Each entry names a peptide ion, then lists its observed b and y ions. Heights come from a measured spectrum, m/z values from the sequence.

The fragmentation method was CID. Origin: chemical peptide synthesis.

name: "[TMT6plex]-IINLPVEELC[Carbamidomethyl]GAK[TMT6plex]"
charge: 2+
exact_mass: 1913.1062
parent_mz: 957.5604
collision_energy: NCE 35
moz: [343.254, 376.276, 447.313, 456.338, 504.334, 570.381, 616.331, 664.365, 683.465, 777.449, 780.518, 786.437, 879.586, 906.492, 1008.629, 1035.534, 1134.603, 1137.672, 1231.655, 1250.756, 1344.740, 1410.786, 1458.782, 1467.808, 1538.845, 1571.866]
h: [14, 9, 3, 13, 8, 47, 2, 13, 52, 12, 1, 1, 11, 12, 9, 8, 3, 9, 100, 6, 13, 5, 23, 2, 9, 22]
ion: ["b1", "y1", "y2", "b2", "y3", "b3", "y9(2+)", "y4", "b4", "y5", "b5", "y12(2+)", "b6", "y6", "b7", "y7", "y8", "b8", "y9", "b9", "y10", "b10", "y11", "b11", "b12", "y12"]

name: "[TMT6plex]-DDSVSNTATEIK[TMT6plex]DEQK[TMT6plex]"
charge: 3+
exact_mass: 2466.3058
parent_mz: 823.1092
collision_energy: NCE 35
moz: [345.197, 376.276, 460.224, 504.334, 547.256, 553.335, 609.877, 633.377, 646.325, 674.398, 724.922, 733.357, 748.404, 760.440, 810.964, 847.399, 860.462, 867.986, 911.502, 917.975, 948.447, 961.036, 982.497, 1004.552, 1019.484, 1046.526, 1062.065, 1105.662, 1120.532, 1218.746, 1249.575, 1347.788, 1362.659, 1448.836, 1519.873, 1834.943]
h: [13, 10, 43, 17, 13, 12, 31, 52, 17, 8, 16, 9, 22, 8, 11, 10, 20, 6, 30, 100, 9, 13, 33, 81, 8, 21, 16, 14, 22, 5, 13, 3, 6, 4, 1, 2]
ion: ["b1", "y1", "b2", "y2", "b3", "y5(2+)", "y6(2+)", "y3", "b4", "y7(2+)", "y8(2+)", "b5", "y4", "y9(2+)", "y10(2+)", "b6", "b12(2+)", "y11(2+)", "y12(2+)", "b13(2+)", "b7", "y13(2+)", "b14(2+)", "y14(2+)", "b8", "b15(2+)", "y15(2+)", "y5", "b9", "y6", "b10", "y7", "b11", "y8", "y9", "b13"]

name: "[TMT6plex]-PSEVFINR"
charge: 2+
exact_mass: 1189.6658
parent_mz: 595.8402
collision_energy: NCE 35
moz: [175.119, 289.162, 324.695, 327.223, 402.246, 414.255, 432.732, 543.298, 549.314, 642.366, 648.383, 777.425, 789.434, 864.457, 902.518, 1016.561]
h: [22, 5, 2, 2, 10, 17, 5, 80, 20, 59, 63, 15, 100, 20, 59, 90]
ion: ["y1", "y2", "y5(2+)", "b1", "y3", "b2", "y7(2+)", "b3", "y4", "b4", "y5", "y6", "b5", "y7", "b6", "b7"]

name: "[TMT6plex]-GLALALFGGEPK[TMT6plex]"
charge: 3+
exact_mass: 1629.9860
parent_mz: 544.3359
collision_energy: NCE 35
moz: [237.168, 301.689, 330.200, 358.711, 376.276, 400.276, 432.245, 471.313, 473.328, 524.305, 580.847, 584.397, 602.371, 655.434, 659.393, 716.414, 768.518, 915.586, 972.608, 1158.672]
h: [10, 1, 1, 3, 8, 1, 5, 2, 100, 4, 40, 3, 3, 6, 9, 9, 21, 10, 3, 3]
ion: ["y2(2+)", "y3(2+)", "y4(2+)", "y5(2+)", "y1", "b2", "y6(2+)", "b3", "y2", "y8(2+)", "y9(2+)", "b4", "y3", "b5", "y4", "y5", "b6", "b7", "b8", "b10"]

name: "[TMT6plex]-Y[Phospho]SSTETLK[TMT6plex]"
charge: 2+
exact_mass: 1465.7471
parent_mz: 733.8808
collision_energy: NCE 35
moz: [360.229, 376.276, 454.269, 473.200, 489.360, 497.785, 560.232, 590.407, 647.264, 719.450, 748.312, 820.498, 877.354, 907.530, 978.402, 994.562, 1091.486]
h: [8, 100, 1, 40, 23, 2, 13, 49, 8, 24, 3, 11, 33, 16, 7, 48, 20]
ion: ["y4(2+)", "y1", "y6(2+)", "b1", "y2", "y7(2+)", "b2", "y3", "b3", "y4", "b4", "y5", "b5", "y6", "b6", "y7", "b7"]

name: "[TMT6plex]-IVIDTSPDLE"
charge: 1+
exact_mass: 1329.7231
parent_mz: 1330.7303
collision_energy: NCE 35
moz: [442.323, 473.224, 555.407, 560.256, 670.434, 771.481, 858.513, 955.566, 988.483, 1070.593, 1183.677]
h: [20, 3, 27, 1, 100, 34, 80, 2, 2, 92, 59]
ion: ["b2", "y4", "b3", "y5", "b4", "b5", "b6", "b7", "y9", "b8", "b9"]

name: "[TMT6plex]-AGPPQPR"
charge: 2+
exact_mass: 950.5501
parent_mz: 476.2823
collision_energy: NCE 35
moz: [175.119, 272.172, 301.207, 326.182, 358.229, 400.230, 455.282, 497.283, 552.334, 594.336, 651.357, 680.393, 777.446]
h: [15, 16, 20, 3, 37, 3, 51, 4, 2, 25, 44, 100, 11]
ion: ["y1", "y2", "b1", "y6(2+)", "b2", "y3", "b3", "y4", "b4", "y5", "y6", "b5", "b6"]

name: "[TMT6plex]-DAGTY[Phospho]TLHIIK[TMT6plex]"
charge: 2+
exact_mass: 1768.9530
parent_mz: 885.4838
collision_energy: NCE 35
moz: [345.197, 376.276, 416.234, 426.797, 473.256, 477.321, 489.360, 574.303, 584.766, 602.444, 641.308, 649.360, 677.870, 697.850, 713.389, 739.503, 817.333, 852.587, 918.381, 953.635, 1031.465, 1168.524, 1196.664, 1281.608, 1297.712, 1354.733, 1394.692, 1425.770]
h: [76, 98, 28, 3, 17, 3, 100, 14, 8, 56, 6, 8, 8, 7, 49, 86, 17, 76, 9, 26, 40, 46, 14, 53, 23, 25, 73, 63]
ion: ["b1", "y1", "b2", "y5(2+)", "b3", "y6(2+)", "y2", "b4", "b8(2+)", "y3", "b9(2+)", "y8(2+)", "y9(2+)", "b10(2+)", "y10(2+)", "y4", "b5", "y5", "b6", "y6", "b7", "b8", "y7", "b9", "y8", "y9", "b10", "y10"]

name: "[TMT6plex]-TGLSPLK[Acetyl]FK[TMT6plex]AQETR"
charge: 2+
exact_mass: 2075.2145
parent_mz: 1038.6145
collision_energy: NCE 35
moz: [331.218, 388.239, 405.209, 501.323, 533.268, 558.337, 588.355, 604.305, 639.872, 685.408, 696.414, 736.966, 744.940, 772.484, 788.456, 798.492, 836.514, 844.998, 873.509, 901.035, 951.559, 961.563, 968.598, 1108.631, 1115.666, 1278.737, 1391.821, 1472.924, 1488.874, 1543.961, 1575.906, 1672.020, 1688.990, 1746.011, 1801.062, 1902.110]
h: [7, 22, 4, 45, 9, 2, 57, 21, 7, 3, 3, 5, 46, 9, 27, 17, 10, 5, 35, 32, 39, 71, 28, 39, 15, 24, 6, 19, 100, 8, 48, 9, 6, 20, 34, 14]
ion: ["b1", "b2", "y3", "b3", "y4", "b8(2+)", "b4", "y5", "y8(2+)", "b5", "y9(2+)", "b9(2+)", "y10(2+)", "b10(2+)", "y11(2+)", "b6", "b11(2+)", "y12(2+)", "y13(2+)", "b12(2+)", "b13(2+)", "y6", "b7", "y7", "b8", "y8", "y9", "b9", "y10", "b10", "y11", "b11", "y12", "y13", "b12", "b13"]

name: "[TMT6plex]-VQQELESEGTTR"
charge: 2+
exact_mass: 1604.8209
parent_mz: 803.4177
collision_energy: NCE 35
moz: [276.167, 329.239, 377.214, 390.180, 434.236, 457.297, 563.278, 585.356, 650.310, 714.398, 779.353, 827.482, 892.437, 956.525, 1021.480, 1043.557, 1149.538, 1172.600, 1229.621, 1277.597, 1330.669, 1431.716]
h: [2, 33, 2, 3, 60, 28, 7, 26, 85, 76, 20, 40, 54, 100, 25, 22, 23, 53, 13, 47, 9, 12]
ion: ["y2", "b1", "y3", "y7(2+)", "y4", "b2", "y5", "b3", "y6", "b4", "y7", "b5", "y8", "b6", "y9", "b7", "y10", "b8", "b9", "y11", "b10", "b11"]

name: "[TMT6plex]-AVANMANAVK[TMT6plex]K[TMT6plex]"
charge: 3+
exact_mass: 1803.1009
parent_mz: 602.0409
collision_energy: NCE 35
moz: [301.207, 367.270, 376.276, 400.276, 416.805, 452.323, 471.313, 509.345, 544.863, 585.356, 667.405, 702.924, 714.924, 716.396, 733.534, 752.458, 787.433, 832.602, 901.476, 903.639, 972.513, 1017.682, 1071.582, 1088.719]
h: [28, 56, 100, 44, 33, 39, 22, 28, 44, 61, 44, 89, 83, 61, 33, 72, 72, 17, 17, 11, 11, 11, 17, 6]
ion: ["b1", "y2(2+)", "y1", "b2", "y3(2+)", "y4(2+)", "b3", "y5(2+)", "y6(2+)", "b4", "y8(2+)", "y9(2+)", "b10(2+)", "b5", "y2", "y10(2+)", "b6", "y3", "b7", "y4", "b8", "y5", "b9", "y6"]

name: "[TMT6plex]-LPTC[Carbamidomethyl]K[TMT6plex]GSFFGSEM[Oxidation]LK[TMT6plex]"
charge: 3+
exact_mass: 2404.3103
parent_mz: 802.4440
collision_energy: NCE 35
moz: [343.254, 376.276, 489.360, 528.784, 529.825, 541.355, 558.336, 601.852, 602.318, 636.395, 675.386, 701.385, 748.920, 765.438, 777.431, 820.947, 852.470, 885.468, 909.491, 932.989, 958.986, 983.513, 1015.528, 1032.039, 1056.560, 1058.643, 1115.665, 1203.628, 1347.682, 1349.765]
h: [33, 17, 11, 1, 6, 1, 4, 10, 7, 6, 26, 9, 19, 4, 13, 9, 4, 24, 10, 3, 7, 9, 9, 100, 19, 3, 10, 3, 3, 1]
ion: ["b1", "y1", "y2", "y7(2+)", "b5(2+)", "b3", "b6(2+)", "b7(2+)", "y8(2+)", "y3", "b8(2+)", "b4", "b9(2+)", "y4", "b10(2+)", "b11(2+)", "y5", "b12(2+)", "y6", "y12(2+)", "b13(2+)", "y13(2+)", "b14(2+)", "y14(2+)", "y7", "b5", "b6", "y8", "y10", "b8"]